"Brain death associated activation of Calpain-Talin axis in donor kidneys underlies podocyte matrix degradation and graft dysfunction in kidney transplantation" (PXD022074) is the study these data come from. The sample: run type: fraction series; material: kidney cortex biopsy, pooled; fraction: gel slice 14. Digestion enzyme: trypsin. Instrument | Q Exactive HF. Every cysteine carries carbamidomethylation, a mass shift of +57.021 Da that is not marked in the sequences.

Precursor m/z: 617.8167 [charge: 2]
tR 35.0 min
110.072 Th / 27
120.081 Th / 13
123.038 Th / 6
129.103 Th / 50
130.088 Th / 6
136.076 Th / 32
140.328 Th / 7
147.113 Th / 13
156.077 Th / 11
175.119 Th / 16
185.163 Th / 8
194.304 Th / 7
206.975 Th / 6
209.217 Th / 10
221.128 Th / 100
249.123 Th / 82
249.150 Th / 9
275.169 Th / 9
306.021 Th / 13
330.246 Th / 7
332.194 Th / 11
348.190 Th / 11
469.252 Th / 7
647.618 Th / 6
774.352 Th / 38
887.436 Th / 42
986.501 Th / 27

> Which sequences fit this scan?
TFVLSMSHGQK
Probability: 99%
Alternatives: none found

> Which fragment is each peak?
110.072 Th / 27 imm. H
120.081 Th / 13 imm. F
123.038 Th / 6 none
129.103 Th / 50 y1-18
130.088 Th / 6 y1-17
136.076 Th / 32 none
140.328 Th / 7 none
147.113 Th / 13 y1
156.077 Th / 11 none
175.119 Th / 16 none
185.163 Th / 8 none
194.304 Th / 7 none
206.975 Th / 6 none
209.217 Th / 10 none
221.128 Th / 100 a2
249.123 Th / 82 b2
249.150 Th / 9 none
275.169 Th / 9 y2
306.021 Th / 13 none
330.246 Th / 7 none
332.194 Th / 11 y3
348.190 Th / 11 b3
469.252 Th / 7 y4
647.618 Th / 6 none
774.352 Th / 38 y7
887.436 Th / 42 y8
986.501 Th / 27 y9

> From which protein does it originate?
Growth factor receptor-bound protein 14 (GRB14, Q14449), residues 474 to 484.

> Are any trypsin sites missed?
No, none.

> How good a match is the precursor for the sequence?
That is an error of +1.0 ppm, since the calculated m/z is 617.8161.

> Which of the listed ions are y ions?
y1, y2, y3, y4, y7, y8 and y9.